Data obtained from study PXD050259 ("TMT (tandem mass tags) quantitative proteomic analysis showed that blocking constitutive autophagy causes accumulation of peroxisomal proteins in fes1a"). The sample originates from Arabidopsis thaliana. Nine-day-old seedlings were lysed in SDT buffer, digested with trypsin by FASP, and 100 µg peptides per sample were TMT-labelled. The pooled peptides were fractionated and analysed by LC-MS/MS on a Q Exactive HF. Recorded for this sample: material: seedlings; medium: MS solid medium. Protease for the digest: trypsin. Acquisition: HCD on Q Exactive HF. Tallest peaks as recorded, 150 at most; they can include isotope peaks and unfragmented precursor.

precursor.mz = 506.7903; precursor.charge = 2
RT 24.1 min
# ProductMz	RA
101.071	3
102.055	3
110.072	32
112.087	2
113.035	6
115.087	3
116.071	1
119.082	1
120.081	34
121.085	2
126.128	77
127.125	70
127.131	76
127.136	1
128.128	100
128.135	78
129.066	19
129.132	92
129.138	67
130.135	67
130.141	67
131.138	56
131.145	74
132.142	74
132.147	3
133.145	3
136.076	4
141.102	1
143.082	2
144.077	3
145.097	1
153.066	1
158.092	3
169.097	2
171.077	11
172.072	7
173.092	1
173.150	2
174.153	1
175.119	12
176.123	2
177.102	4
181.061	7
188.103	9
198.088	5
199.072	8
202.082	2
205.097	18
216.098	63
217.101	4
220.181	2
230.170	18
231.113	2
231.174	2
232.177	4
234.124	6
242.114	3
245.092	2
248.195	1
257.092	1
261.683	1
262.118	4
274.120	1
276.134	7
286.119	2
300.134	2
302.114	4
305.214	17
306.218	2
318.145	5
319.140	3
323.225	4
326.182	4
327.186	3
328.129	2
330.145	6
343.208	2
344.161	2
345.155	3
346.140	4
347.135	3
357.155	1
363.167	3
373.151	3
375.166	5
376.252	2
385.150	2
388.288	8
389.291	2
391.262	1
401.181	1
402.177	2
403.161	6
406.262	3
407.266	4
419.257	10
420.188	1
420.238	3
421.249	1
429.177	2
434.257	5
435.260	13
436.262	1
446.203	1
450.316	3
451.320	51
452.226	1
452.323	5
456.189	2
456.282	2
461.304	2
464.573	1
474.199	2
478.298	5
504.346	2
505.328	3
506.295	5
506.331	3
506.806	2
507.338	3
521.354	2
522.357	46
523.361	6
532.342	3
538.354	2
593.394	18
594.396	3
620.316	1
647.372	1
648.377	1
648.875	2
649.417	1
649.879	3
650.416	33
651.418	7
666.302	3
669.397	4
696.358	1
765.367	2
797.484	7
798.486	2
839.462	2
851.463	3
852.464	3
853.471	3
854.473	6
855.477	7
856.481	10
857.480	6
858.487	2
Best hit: TNFGAAK(tmtpro), 98%
Mods: a TMTpro tag on K7; Elemental formula: C39[13C]7H74N10[15N]2O13; Theoretical neutral mass: 1011.5674 Da; Mass error: -1.3 ppm; Bonds covered: 5 of 6; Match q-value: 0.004; Neutral mass: 1011.566 Da
Fragment annotation:
101.071 int(GA-28)
115.087 int(AA-28)
120.081 imm F
121.085 imm F iso1
126.128 tag reporter
127.125 tag reporter
127.131 tag reporter
127.136 tag reporter
128.128 tag reporter
128.135 tag reporter
129.066 int(GA)
129.132 tag reporter
129.138 tag reporter
130.135 tag reporter
130.141 tag reporter
131.138 tag reporter
131.145 tag reporter
132.142 tag reporter
132.147 tag reporter
133.145 tag reporter
143.082 int(AA)
177.102 int(FG-28)
188.103 a2
198.088 b2-18
199.072 b2-17
205.097 int(FG)
216.098 b2
217.101 b2 iso1
234.124 int(NF-28)
262.118 int(NF)
276.134 int(FGA)
305.214 tag ion
306.218 tag ion iso1
319.140 int(NFG)
345.155 b3-18
346.140 b3-17
363.167 b3
402.177 b4-18
403.161 b4-17
420.188 b4
451.320 y1
452.323 y1 iso1
474.199 b5-17
504.346 y2-18
522.357 y2
523.361 y2 iso1
593.394 y3
594.396 y3 iso1
650.416 y4
651.418 y4 iso1
797.484 y5
798.486 y5 iso1